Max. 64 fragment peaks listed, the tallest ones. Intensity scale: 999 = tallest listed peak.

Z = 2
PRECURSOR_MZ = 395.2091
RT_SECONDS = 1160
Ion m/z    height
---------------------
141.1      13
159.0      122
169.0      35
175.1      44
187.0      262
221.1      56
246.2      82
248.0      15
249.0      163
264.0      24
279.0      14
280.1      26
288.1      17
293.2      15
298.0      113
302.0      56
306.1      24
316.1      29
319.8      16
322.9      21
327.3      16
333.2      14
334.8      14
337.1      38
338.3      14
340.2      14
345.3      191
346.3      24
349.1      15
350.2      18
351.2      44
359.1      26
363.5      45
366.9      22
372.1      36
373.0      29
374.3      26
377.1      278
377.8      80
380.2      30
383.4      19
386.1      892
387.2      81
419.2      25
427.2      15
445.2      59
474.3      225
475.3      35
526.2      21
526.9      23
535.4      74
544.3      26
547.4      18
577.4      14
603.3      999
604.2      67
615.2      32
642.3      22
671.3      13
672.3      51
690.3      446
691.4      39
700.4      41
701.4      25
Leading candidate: VSEEVAR (confident, 99%)
Mods: none | Molecular formula: C32H56N10O13 | Matched intensity: 70%
Fragment matches:
603.3 → y5
386.1 → precursor-H2O 2+
690.3 → y6
187.0 → b2
474.3 → y4
345.3 → y3
159.0 → a2
298.0 → b3-H2O
246.2 → y2
604.2 → y5 M+1
445.2 → b4
672.3 → y6-H2O
175.1 → y1
691.4 → y6 M+1
169.0 → b2-H2O
475.3 → y4 M+1
615.2 → b6
316.1 → b3
544.3 → b5
526.2 → b5-H2O

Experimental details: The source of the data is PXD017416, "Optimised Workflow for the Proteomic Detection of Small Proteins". Recorded for this sample: organism: Bacillus subtilis; strain: 168 trp+; material: cells; extract: Arg-C digest; method: LTQ Orbitrap Elite, CID. Precursors were fragmented using CID. MS2 resolution: low (0.5 m/z tolerance).